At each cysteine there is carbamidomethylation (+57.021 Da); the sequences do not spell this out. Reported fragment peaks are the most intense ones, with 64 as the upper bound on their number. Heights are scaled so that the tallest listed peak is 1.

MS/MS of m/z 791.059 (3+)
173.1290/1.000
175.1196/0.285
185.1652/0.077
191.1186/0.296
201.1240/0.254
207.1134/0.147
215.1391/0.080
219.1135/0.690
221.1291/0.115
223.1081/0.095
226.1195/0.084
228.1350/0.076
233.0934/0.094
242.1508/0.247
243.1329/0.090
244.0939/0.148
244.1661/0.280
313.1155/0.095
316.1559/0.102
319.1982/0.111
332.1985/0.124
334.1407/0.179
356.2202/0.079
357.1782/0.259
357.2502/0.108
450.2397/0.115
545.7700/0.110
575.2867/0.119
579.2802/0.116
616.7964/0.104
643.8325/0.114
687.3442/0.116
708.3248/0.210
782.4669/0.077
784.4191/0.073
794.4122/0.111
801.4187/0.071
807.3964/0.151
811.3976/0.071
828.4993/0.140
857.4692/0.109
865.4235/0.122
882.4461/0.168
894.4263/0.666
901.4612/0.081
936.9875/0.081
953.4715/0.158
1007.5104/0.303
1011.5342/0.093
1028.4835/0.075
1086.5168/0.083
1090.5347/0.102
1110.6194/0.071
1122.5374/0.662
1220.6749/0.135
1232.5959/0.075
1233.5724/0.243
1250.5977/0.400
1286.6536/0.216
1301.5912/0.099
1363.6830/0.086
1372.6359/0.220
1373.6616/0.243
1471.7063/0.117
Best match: YSTFADVTLSPVHAAYSASLDR
Estimated confidence: 90%
PTMs: none | Molecular formula: C106H159N27O35 | Monoisotopic mass: 2370.1492 Da | Matched intensity: 17% | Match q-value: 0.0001 | Protein: SUN domain-containing protein (A0A8R1WJ53) | Location: 135-156 | Organism: Bombyx mori | Observed mass: 2370.155 Da | Order not shown by the fragments: Y1-F4, D6-V7, T8-L9, P11-V12, Y16-D21
Peak labels:
175.1196: y1
811.3976: y7
953.4715: y9
1090.5347: y10
545.7700: y10(2+)
1286.6536: y12
643.8325: y12(2+)
687.3442: y13(2+)
794.4122: y15(2+)
901.4612: y17(2+)
936.9875: y18(2+)
316.1559: y6-17(2+)
233.0934: b2-18
334.1407: b3-18
223.1081: a2

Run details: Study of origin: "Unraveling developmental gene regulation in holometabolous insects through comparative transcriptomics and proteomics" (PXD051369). Species: Bombyx mori. Sample conditions: material: whole animal; time: pupa, day 3 post-pupation; stage: pupa. Digestion protease: trypsin. Instrument: Orbitrap Exploris 480; fragmentation: HCD.